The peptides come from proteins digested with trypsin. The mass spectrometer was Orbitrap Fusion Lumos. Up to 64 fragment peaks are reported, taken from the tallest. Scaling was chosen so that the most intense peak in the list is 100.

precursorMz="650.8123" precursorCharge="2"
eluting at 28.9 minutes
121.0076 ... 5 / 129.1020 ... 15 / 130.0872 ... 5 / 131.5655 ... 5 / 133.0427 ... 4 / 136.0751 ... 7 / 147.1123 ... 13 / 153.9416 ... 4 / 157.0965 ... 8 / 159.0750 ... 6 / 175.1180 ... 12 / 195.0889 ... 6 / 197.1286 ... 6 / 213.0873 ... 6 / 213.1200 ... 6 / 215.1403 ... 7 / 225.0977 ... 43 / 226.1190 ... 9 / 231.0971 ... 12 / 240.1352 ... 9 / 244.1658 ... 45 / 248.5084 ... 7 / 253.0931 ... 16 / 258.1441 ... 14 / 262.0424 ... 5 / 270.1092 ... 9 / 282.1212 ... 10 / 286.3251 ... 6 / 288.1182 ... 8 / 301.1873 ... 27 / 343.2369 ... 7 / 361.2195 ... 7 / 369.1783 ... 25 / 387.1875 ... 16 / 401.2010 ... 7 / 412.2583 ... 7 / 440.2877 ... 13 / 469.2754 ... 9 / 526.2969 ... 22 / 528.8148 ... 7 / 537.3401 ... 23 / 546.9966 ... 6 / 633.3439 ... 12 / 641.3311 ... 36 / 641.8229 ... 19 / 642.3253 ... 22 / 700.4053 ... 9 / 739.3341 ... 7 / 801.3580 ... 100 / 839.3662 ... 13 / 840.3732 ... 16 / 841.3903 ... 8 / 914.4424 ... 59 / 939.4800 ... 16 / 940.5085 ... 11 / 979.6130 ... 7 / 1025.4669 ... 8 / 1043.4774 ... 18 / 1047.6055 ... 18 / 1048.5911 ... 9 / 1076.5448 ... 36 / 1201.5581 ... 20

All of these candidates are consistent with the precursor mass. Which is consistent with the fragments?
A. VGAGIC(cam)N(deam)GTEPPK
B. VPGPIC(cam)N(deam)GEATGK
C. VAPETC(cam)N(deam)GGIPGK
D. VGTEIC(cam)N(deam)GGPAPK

Candidate D.

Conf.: 0.99
Peak annotations:
y8: 801.3580
y9: 914.4424
y2: 244.1658
y7: 641.3311
b4-H2O: 369.1783
y6: 526.2969
y12: 1201.5581
y10: 1043.4774
b4: 387.1875
a2: 129.1020
b3: 258.1441
y1: 147.1123
internal TE: 231.0971
internal GTE-H2O: 270.1092
internal GPA: 226.1190
b3-H2O: 240.1352
y5: 469.2754
internal GTE: 288.1182
b2: 157.0965
y10-H2O: 1025.4669
internal GTEI: 401.2010
y4: 412.2583
internal TE-H2O: 213.0873
internal GT: 159.0750
y1-NH3: 130.0872
imm. C(cam): 133.0427